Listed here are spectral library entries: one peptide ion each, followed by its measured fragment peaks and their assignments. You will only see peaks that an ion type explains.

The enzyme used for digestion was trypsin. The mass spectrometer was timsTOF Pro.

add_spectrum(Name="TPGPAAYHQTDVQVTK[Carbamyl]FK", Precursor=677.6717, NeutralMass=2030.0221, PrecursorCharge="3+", mz_values=np.array([795.370,644.328,916.957,566.320,793.444,888.448,570.755,570.255,687.356,665.388,592.633,643.989,398.184,776.420,892.522,768.885,839.915,294.179,908.458,503.731,388.224,671.999,1007.539,619.789,465.277,561.244]), intensity_values=np.array([100.0,89.5,86.0,80.6,76.9,68.2,67.9,62.7,60.0,54.5,46.9,43.7,43.5,33.5,29.9,28.7,24.9,22.3,21.7,20.9,20.0,19.5,19.1,18.6,18.2,18.2]), label=["b8","y17+++ M+1","y16++","y4","y6","y15++","b11++ M+1","b11++","y11++","y5","y15+++","y17+++","b8++","y6-NH3","y7","y12++","y14++","y2","y16-NH3++","b10-H2O++","y6-H2O++","parent-NH3+++","y8","b12++","y3","b11-H2O++"])
ID confidence: good, 85%